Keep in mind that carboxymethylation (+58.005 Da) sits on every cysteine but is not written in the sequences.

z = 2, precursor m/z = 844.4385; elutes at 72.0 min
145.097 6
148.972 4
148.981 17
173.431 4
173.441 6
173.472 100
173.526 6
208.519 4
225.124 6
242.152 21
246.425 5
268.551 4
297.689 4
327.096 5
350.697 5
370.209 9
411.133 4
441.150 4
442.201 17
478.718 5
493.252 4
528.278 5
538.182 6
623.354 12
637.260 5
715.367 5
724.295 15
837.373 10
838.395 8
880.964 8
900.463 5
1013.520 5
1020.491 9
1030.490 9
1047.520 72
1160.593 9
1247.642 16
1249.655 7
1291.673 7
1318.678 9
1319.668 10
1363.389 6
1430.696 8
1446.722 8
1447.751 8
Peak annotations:
y5	637.260
y6 +S	724.295
y7 +L	837.373
y9 +PL	1047.520
y10 +L	1160.593
y11 +S	1247.642
y12 +A	1318.678
y13 +Q	1446.722
b2 +LQ	242.152
b3 +Q	370.209
b5 +AS	528.278
y9-17	1030.490
y13-17^2	715.367
b2-17	225.124
b6-18	623.354
b12-17	1249.655
Candidate peptides: {"LQQASLPLLSNTNCK": "very high"}
Formula: C71H122N20O25S | Monoisotopic mass: 1686.8611 Da | Precursor mass error: +0.8 ppm | Matched intensity: 43% | Backbone bonds with an ion: 8 of 14 | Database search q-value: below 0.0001 | From protein: Chymotrypsinogen A (P00766) | Residues: 155-169 | Observed mass: 1686.862 Da | Order taken from the database: L1-Q2, P7-L8, N11-K15

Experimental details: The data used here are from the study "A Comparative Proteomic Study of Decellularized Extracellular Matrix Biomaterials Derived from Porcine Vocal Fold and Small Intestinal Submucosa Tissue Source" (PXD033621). The sample under study is from Sus scrofa. Experimental condition: material: vocal fold; treatment: decellularized. Digestion enzyme: trypsin. Spectra from Orbitrap Fusion.